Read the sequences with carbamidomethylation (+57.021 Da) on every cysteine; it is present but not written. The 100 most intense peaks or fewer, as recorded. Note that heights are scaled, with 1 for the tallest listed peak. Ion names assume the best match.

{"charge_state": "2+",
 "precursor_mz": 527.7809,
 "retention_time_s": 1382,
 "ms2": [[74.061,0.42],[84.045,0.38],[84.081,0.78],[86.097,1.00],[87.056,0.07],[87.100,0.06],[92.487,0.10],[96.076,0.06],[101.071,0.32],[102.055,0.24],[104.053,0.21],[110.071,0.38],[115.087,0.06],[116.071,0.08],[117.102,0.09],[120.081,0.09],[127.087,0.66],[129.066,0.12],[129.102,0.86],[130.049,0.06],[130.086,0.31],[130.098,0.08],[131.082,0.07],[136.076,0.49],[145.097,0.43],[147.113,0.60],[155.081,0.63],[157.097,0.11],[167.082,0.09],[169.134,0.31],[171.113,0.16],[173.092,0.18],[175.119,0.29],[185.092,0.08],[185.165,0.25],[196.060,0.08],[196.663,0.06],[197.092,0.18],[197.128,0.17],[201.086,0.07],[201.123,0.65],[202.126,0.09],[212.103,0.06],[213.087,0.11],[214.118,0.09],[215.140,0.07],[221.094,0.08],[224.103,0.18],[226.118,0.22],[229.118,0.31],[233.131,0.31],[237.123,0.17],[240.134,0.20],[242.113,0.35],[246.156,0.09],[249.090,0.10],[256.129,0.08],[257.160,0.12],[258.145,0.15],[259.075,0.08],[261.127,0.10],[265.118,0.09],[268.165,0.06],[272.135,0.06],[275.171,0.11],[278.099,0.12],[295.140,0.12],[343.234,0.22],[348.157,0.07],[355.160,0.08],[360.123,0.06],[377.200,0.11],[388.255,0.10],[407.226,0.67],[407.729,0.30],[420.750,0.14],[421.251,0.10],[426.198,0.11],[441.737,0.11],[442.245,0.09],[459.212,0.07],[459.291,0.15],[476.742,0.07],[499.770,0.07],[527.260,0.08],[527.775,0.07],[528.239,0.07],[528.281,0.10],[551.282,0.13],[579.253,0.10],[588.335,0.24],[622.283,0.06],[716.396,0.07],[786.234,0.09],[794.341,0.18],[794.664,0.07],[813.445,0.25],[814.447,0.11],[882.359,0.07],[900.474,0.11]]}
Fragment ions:
  147.113 y1 +K
  275.171 y2 +Q
  388.255 y3 +I
  459.291 y4 +A
  588.335 y5 +E
  716.396 y6 +Q
  813.445 y7 +P
  407.226 y7++
  900.474 y8 +S
  155.081 b2 +GP
  242.113 b3 +S
  129.102 y1-H2O
  130.086 y1-NH3
  257.160 y2-H2O
  258.145 y2-NH3
  441.737 y8-H2O++
  224.103 b3-H2O
  127.087 a2
  214.118 a3
  527.775 precursor++
  355.160 int(PQE)
  426.198 int(PQEA)
  84.045 imm. E-H2O
  84.081 imm. K-NH3
  86.097 imm. L/I
  101.071 imm. Q
  102.055 imm. E
  87.100 imm. L/I isotope
  407.729 y7++ isotope
  528.281 precursor++ isotope
  814.447 y7 isotope
Likeliest peptide: GPSPQEAIQK
Estimated confidence: 99%
Molecular formula: C45H75N13O16; Calculated monoisotopic mass: 1053.5455 Da; Error: +1.7 ppm; Source protein: Charged multivesicular body protein 4Bb (LOC115585719, A0A671VWL8)

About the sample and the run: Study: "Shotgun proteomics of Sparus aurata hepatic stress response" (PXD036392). organism=Sparus aurata. The sample: material: liver; trial: overcrowding; time: 54 days. Digested with trypsin. For these measurements the instrument was Q Exactive.